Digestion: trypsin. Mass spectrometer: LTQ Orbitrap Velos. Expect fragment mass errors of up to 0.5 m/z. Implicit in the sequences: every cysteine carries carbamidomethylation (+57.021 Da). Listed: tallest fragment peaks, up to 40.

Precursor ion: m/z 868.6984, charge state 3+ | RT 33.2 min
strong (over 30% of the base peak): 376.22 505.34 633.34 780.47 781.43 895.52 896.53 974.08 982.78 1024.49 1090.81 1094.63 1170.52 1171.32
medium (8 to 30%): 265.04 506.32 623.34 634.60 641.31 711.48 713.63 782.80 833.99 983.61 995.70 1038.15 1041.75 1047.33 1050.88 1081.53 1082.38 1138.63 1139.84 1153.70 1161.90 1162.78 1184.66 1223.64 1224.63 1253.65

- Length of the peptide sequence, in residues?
  21 amino acid residues.

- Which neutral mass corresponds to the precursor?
  Neutral mass: 2603.073 Da; formula: (m/z − 1.00728) × 3.

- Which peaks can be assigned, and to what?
  y3 +SNR = 376.22, y4 +E = 505.34, y5 +Q = 633.34, y6 +F = 780.47, y7 +D = 895.52, y8 +E = 1024.49, y9 +N = 1138.63, y10 +D = 1253.65, y16 2+ = 982.78, y17 2+ +E = 1047.33, y18 2+ +S = 1090.81, y19 2+ +C = 1170.52, b5 = 641.31, b9 = 1094.63, b10 +E = 1223.64, b17 2+ = 1050.88, y17-H2O 2+ = 1038.15, y18-H2O 2+ = 1081.53, b17-H2O 2+ = 1041.75, b5-H2O or y15 3+ = 623.34, y4 iso1 = 506.32, y6 iso1 = 781.43, y7 iso1 = 896.53, b10 iso1 = 1224.63

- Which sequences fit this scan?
  TYCSEPEKVEQDNEDFQESNR
Match confidence: high